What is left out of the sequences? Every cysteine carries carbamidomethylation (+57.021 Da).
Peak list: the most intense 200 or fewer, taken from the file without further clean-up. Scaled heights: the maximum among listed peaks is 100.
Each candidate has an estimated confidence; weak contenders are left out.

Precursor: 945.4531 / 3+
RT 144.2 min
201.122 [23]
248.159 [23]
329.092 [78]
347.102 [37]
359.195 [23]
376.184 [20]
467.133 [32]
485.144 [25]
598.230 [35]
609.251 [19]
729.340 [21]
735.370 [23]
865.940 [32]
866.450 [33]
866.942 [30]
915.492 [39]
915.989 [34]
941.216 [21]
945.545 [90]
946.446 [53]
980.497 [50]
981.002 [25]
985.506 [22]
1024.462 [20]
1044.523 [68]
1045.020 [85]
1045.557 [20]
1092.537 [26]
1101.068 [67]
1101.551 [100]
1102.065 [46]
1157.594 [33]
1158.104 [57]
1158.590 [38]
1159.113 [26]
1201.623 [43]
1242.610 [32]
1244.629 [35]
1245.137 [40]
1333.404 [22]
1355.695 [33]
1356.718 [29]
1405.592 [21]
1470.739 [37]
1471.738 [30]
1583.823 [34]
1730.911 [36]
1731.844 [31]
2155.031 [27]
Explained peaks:
| m/z | ion |
|---|---|
| 248.159 | y2+ |
| 735.370 | y6+ |
| 985.506 | y8+ |
| 1242.610 | y10+ |
| 1355.695 | y11+ |
| 1470.739 | y12+ |
| 1583.823 | y13+ |
| 1730.911 | y14+ |
| 865.940 | y14++ |
| 915.492 | y15++ |
| 1044.523 | y17++ |
| 1101.068 | y18++ |
| 1157.594 | y19++ |
| 1244.629 | y21++ |
| 347.102 | b3+ |
| 1092.537 | y18-NH3++ |
| 329.092 | b3-H2O+ |
| 201.122 | int. SL |
| 376.184 | int. EVF |
| 866.450 | y14++ isotope |
| 915.989 | y15++ isotope |
| 1045.020 | y17++ isotope |
| 1158.104 | y19++ isotope |
| 1245.137 | y21++ isotope |
| 1471.738 | y12+ isotope |
Candidate sequences: {"EGCSSLLEEVFLDLEQHLNELMTK": "near certain, 99%"}
Modifications: only the fixed ones
Formula: C122H196N30O43S2
Monoisotopic mass: 2833.3514 Da
Share of listed intensity explained: 53%
Backbone bonds with an ion: 13 of 23
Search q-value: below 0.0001
Observed mass: 2833.337 Da
Order not shown by the fragments: E1-C3, E15-Q16, H17-L18, N19-M22, T23-K24

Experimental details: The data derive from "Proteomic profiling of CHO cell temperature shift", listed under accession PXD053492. Material from Cricetulus griseus was analysed. Digestion protease: trypsin. How were the spectra acquired? On Orbitrap Eclipse, using HCD.